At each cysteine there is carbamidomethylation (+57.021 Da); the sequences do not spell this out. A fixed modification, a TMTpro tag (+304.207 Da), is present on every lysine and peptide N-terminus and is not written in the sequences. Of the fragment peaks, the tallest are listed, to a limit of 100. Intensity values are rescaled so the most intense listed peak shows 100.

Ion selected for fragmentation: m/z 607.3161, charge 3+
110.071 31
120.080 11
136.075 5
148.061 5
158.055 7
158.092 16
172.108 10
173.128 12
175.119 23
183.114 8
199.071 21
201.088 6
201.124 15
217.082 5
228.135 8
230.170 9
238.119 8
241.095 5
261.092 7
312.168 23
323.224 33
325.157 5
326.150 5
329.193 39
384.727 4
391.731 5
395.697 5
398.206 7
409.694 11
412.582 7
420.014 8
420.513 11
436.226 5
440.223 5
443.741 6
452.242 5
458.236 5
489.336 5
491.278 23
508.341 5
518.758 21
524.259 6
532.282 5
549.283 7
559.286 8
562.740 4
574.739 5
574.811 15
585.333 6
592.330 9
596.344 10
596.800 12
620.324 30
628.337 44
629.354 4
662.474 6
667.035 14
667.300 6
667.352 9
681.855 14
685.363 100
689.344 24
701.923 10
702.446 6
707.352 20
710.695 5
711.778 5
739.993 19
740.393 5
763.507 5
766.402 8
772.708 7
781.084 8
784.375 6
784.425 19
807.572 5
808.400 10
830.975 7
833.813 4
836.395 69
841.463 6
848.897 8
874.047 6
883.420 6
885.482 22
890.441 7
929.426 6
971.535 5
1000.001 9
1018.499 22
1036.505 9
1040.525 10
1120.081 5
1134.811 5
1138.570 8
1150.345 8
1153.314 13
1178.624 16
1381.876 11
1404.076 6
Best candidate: GEESEVTVGGLEPGR
Reliability: almost certain
Other candidates: none found
Modifications: only the fixed ones
Molecular formula: C70[13C]7H127N19[15N]2O29
Error: -1.1 ppm
Cleavages seen: 11 of 14
Protein match: Tenascin-X (TNXB, P22105)
Measured neutral mass: 1818.926 Da
Assignments: {"y1-17": 158.092, "int VT-28": 173.128, "y1": 175.119, "int VT-18": 183.114, "int ES-18": 199.071, "int VT": 201.124, "int ES": 217.082, "int GGL": 228.135, "y3-17": 312.168, "y3": 329.193, "y4-18": 440.223, "y4": 458.236, "b2": 491.278, "a3": 592.330, "b3": 620.324, "y6": 628.337, "y7-18": 667.352, "y7": 685.363, "b4-18": 689.344, "b4": 707.352, "y8": 784.425, "a5": 808.400, "b5": 836.395, "y9": 885.482, "b7-18": 1018.499, "b7": 1036.505}

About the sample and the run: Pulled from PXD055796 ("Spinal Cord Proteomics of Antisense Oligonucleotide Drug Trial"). The sample analysed here came from Homo sapiens. Sample details: run type: fraction series; material: spinal cord tissue; extract: high-pH reversed-phase peptide fraction; fraction: 28. Cleaved with trypsin. Spectra from Orbitrap Astral, fragmentation method HCD.